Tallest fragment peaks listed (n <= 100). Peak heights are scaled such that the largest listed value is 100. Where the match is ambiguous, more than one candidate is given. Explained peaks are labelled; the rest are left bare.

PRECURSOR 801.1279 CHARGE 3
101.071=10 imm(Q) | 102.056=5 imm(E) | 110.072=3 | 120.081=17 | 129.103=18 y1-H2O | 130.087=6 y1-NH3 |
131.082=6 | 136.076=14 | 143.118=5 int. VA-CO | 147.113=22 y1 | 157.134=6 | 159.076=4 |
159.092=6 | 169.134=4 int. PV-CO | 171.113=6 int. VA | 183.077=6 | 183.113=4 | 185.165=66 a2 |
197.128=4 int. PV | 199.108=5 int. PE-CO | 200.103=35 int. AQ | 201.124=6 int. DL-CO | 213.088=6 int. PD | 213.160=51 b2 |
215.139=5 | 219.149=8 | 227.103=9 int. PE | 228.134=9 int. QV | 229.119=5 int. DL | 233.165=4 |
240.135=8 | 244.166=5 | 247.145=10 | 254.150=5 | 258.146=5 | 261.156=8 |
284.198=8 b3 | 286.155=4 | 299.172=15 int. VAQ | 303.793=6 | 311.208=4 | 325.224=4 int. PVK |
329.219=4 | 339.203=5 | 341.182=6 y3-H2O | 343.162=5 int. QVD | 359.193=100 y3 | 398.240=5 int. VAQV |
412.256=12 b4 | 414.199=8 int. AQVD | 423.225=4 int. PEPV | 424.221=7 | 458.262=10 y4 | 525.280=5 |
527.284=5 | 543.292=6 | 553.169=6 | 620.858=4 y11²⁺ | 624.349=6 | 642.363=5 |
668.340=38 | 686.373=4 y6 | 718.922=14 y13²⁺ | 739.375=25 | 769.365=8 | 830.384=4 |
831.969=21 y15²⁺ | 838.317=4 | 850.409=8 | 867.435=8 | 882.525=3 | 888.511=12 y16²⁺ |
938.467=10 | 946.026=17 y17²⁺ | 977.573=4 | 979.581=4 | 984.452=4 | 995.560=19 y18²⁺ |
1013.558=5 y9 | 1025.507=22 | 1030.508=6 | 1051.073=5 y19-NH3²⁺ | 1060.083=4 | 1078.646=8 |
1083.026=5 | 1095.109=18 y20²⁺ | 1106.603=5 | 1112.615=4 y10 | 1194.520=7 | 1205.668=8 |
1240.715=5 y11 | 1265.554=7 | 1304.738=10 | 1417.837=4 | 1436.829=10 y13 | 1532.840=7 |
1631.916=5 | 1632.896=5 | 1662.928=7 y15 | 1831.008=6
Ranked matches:
#1 LVAQVDLPEPVKVDVLEVVPDK (99%)
Calculated monoisotopic mass: 2400.3516 Da
Precursor error: +4.3 ppm
Cleavages seen: 14 of 21
Neutral mass: 2400.362 Da
Order taken from the database: L1-V2, P8-E9, P10-V11, D14-L16, E17-V18, P20-D21
Apparently also in the isolation window: VGTVWVNC[Carbamidomethyl]YDALSAQAPFGGYK [z=3] - 258.146 b3, 424.221 y4, 543.292 b5, 642.363 b6, 668.340 y6, 739.375 y7, 867.435 y8, 1025.507 y10, 1194.520 b10

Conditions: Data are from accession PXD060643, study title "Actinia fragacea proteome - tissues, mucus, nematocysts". The biological source of the sample is Actinia fragacea. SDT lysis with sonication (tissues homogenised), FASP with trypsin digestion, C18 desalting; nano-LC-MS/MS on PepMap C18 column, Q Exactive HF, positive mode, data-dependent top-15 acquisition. Conditions of this sample: extract: SDT buffer protein extract, trypsin digest. Digestion protease: trypsin. Acquisition: HCD on Q Exactive HF.